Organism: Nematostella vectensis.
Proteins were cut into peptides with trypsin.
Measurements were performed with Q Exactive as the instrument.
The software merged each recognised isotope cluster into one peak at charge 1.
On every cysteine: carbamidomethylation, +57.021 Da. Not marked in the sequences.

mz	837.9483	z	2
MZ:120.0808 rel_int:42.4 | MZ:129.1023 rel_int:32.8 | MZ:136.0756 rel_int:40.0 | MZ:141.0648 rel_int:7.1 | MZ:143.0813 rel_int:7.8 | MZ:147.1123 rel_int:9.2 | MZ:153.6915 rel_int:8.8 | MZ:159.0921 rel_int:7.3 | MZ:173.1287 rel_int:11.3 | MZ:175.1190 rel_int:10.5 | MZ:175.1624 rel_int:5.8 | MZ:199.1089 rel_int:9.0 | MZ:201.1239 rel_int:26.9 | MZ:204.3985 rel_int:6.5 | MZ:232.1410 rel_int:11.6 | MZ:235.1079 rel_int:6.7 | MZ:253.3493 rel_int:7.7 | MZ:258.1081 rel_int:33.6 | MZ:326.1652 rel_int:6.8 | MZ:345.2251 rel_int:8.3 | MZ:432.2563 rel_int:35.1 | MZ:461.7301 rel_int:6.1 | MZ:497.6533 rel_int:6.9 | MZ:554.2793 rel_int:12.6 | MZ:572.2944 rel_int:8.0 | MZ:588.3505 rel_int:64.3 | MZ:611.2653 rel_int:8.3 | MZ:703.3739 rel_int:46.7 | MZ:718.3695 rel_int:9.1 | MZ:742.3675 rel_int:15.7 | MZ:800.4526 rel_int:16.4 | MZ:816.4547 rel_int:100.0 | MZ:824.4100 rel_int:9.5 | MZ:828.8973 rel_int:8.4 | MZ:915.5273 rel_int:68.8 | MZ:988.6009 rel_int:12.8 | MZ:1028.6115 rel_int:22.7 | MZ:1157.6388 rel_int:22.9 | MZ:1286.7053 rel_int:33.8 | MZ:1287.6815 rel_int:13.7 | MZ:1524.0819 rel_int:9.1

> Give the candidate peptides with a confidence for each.
1. STSIEELVLDGVSLGR | 99%

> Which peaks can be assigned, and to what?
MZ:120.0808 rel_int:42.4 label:unassigned | MZ:129.1023 rel_int:32.8 label:unassigned | MZ:136.0756 rel_int:40.0 label:unassigned | MZ:141.0648 rel_int:7.1 label:unassigned | MZ:143.0813 rel_int:7.8 label:unassigned | MZ:147.1123 rel_int:9.2 label:unassigned | MZ:153.6915 rel_int:8.8 label:unassigned | MZ:159.0921 rel_int:7.3 label:unassigned | MZ:173.1287 rel_int:11.3 label:SI-CO internal | MZ:175.1190 rel_int:10.5 label:y1 | MZ:175.1624 rel_int:5.8 label:unassigned | MZ:199.1089 rel_int:9.0 label:unassigned | MZ:201.1239 rel_int:26.9 label:SI internal | MZ:204.3985 rel_int:6.5 label:unassigned | MZ:232.1410 rel_int:11.6 label:y2 | MZ:235.1079 rel_int:6.7 label:unassigned | MZ:253.3493 rel_int:7.7 label:unassigned | MZ:258.1081 rel_int:33.6 label:b3-H2O | MZ:326.1652 rel_int:6.8 label:unassigned | MZ:345.2251 rel_int:8.3 label:y3 | MZ:432.2563 rel_int:35.1 label:y4 | MZ:461.7301 rel_int:6.1 label:unassigned | MZ:497.6533 rel_int:6.9 label:unassigned | MZ:554.2793 rel_int:12.6 label:unassigned | MZ:572.2944 rel_int:8.0 label:unassigned | MZ:588.3505 rel_int:64.3 label:y6 | MZ:611.2653 rel_int:8.3 label:unassigned | MZ:703.3739 rel_int:46.7 label:y7 | MZ:718.3695 rel_int:9.1 label:unassigned | MZ:742.3675 rel_int:15.7 label:b7-H2O | MZ:800.4526 rel_int:16.4 label:unassigned | MZ:816.4547 rel_int:100.0 label:y8 | MZ:824.4100 rel_int:9.5 label:unassigned | MZ:828.8973 rel_int:8.4 label:unassigned | MZ:915.5273 rel_int:68.8 label:y9 | MZ:988.6009 rel_int:12.8 label:unassigned | MZ:1028.6115 rel_int:22.7 label:y10 | MZ:1157.6388 rel_int:22.9 label:unassigned | MZ:1286.7053 rel_int:33.8 label:y12 | MZ:1287.6815 rel_int:13.7 label:unassigned | MZ:1524.0819 rel_int:9.1 label:unassigned